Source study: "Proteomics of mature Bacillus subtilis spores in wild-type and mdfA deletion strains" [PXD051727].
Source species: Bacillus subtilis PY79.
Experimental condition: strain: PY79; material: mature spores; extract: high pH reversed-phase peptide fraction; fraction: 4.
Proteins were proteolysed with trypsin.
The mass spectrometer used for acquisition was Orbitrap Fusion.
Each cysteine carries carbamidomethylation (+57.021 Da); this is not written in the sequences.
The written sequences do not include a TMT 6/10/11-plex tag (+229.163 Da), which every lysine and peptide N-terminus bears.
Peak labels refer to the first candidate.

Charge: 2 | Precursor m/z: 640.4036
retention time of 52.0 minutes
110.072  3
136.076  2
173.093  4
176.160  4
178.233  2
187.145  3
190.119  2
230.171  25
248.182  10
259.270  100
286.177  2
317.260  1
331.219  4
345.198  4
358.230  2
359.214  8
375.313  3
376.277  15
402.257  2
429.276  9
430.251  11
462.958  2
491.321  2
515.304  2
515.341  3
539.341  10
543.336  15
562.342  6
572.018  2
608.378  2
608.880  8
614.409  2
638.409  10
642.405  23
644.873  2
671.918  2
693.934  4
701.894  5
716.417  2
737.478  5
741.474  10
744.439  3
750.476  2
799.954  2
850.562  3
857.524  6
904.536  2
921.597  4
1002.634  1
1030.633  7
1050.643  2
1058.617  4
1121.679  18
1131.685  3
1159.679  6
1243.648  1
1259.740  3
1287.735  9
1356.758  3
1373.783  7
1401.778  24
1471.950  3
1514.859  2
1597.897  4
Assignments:
- 376.277: y1
- 539.341: y2
- 638.409: y3
- 737.478: y4
- 850.562: y5
- 921.597: y6
- 359.214: b1
- 430.251: b2
- 543.336: b3
- 642.405: b4
- 741.474: b5
- 904.536: b6
- 331.219: a1
- 402.257: a2
- 515.341: a3
- 614.409: a4
- 136.076: immonium Y
- 230.171: intact tag
Leading candidate: EALVVYK
Reliability: confident
Modified residues: only the fixed ones
Formula: C55[13C]8H104N10[15N]2O15
Calculated monoisotopic mass: 1278.7953 Da
Share of listed intensity explained: 34%
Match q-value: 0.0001
Stretches of unproven order: none